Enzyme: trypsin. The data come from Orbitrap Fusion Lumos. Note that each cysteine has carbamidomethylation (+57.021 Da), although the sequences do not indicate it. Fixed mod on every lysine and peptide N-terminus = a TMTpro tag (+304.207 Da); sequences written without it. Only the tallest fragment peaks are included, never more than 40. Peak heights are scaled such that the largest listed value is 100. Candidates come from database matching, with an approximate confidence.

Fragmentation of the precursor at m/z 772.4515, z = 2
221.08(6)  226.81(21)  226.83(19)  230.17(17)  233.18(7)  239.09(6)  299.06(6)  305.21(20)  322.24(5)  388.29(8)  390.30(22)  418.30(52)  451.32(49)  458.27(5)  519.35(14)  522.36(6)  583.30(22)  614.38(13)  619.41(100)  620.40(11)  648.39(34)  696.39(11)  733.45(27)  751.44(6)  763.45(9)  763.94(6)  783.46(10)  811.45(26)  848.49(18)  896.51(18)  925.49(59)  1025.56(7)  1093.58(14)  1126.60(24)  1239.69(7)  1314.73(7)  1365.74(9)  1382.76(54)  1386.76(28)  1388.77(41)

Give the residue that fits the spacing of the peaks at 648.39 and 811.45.
The gap is 163.06, which matches tyrosine (Y), residue mass 163.06.

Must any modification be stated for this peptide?
None to report.

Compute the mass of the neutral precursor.
1542.888 Da, obtained as 2 × (m/z − 1.00728).

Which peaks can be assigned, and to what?
y1 at 451.32, y2 at 522.36, y3 at 619.41, y4 at 733.45, y5 at 896.51, y6 at 1025.56, y7 at 1126.60, b1 at 418.30, b2 at 519.35, b3 at 648.39, b4 at 811.45, b5 at 925.49, b7 at 1093.58, a1 at 390.30, a4 at 783.46, p-H2O^2+ at 763.45, p-NH3^2+ at 763.94, intact tag at 305.21

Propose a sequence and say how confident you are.
  ITEYNPAK - 99%

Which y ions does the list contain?
y1, y2, y3, y4, y5, y6 and y7.